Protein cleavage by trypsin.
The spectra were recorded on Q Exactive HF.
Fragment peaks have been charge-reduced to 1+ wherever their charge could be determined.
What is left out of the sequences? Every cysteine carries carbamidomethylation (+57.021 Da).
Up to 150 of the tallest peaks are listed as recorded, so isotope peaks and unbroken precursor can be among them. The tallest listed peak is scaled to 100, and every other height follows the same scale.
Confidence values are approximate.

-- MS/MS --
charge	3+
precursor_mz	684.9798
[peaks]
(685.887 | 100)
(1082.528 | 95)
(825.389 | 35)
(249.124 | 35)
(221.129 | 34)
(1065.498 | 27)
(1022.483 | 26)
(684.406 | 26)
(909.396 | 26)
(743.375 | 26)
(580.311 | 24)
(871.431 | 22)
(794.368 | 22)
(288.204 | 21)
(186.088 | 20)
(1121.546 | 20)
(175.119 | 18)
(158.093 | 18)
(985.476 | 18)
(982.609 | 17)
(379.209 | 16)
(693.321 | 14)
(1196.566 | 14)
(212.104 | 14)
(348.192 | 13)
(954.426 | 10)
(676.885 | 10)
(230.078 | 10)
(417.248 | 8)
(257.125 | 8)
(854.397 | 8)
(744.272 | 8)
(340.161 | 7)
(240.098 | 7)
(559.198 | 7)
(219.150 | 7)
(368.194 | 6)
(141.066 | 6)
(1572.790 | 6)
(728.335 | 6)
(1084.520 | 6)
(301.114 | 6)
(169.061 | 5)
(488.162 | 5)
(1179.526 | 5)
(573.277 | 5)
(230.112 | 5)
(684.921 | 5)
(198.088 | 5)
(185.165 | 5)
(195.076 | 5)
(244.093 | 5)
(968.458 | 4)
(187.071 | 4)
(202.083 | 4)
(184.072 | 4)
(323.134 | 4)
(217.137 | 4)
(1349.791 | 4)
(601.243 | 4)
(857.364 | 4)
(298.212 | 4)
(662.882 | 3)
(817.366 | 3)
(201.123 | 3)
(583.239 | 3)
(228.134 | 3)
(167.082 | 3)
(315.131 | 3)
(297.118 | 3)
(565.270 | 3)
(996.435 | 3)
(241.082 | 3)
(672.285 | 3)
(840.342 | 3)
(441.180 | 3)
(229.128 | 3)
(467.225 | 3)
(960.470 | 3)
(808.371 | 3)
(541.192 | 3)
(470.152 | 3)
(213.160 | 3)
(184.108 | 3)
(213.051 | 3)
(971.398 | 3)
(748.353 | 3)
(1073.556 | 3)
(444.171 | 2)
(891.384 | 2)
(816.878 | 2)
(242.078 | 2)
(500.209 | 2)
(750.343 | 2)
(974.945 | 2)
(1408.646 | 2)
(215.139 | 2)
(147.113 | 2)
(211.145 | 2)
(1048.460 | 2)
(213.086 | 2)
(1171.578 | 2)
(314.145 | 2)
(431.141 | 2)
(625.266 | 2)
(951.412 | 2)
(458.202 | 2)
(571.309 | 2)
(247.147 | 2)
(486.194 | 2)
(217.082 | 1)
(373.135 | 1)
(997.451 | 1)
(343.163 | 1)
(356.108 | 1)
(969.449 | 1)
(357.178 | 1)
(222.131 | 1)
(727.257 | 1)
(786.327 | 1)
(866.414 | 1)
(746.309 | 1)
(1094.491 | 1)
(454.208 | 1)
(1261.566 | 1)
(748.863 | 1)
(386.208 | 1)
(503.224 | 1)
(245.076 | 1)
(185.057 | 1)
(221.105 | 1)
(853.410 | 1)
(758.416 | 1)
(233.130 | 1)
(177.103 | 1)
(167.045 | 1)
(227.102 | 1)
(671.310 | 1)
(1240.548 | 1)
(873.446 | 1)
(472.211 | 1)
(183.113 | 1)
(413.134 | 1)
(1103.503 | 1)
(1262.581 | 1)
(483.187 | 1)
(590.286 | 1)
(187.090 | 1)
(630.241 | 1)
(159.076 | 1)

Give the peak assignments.
ion	m/z
y1 +R	175.119
y2 +I	288.204
y3 +E	417.248
y4 +Y	580.311
y5 +Y	743.375
y6 +Q	871.431
y7 +N	985.476
y8 +P	1082.528
y9 +N	1196.566
b2 +NA	186.088
b3 +A	257.125
b4 +G	314.145
b6 +GE	500.209
b8 +ED	744.272
b9 +L	857.364
b10 +N	971.398
y6-NH3	854.397
y7-NH3	968.458
y8-NH3	1065.498
b2-NH3	169.061
b3-NH3	240.098
b4-NH3	297.118
b6-NH3	483.187
b8-NH3	727.257
b9-NH3	840.342
a2	158.093
a3	229.128
internal GE-CO	159.076
internal NP-CO	184.108
internal GE	187.071
internal NP	212.104
internal ED-CO	217.082
internal LN	228.134
internal GGE	244.093
internal ED	245.076
internal AGGE	315.131
internal PNQ	340.161
internal DLN	343.163
internal GGEE	373.135
internal GEED	431.141
internal NPNQ	454.208
internal PNQY	503.224
b2 M+1	187.090

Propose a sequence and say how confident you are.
{"NAAGGEEDLNPNQYYEIR": "confident"}

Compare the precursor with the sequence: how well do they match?
Since the calculated m/z is 684.9801, the error works out to -0.4 ppm.

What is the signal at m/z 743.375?
That peak, m/z 743.375, is y5: the last 5 residues (YYEIR), charge 1+.

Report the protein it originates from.
lysine--tRNA ligase (SMACR_01083, A0A8S8ZWU0), residues 65 to 82.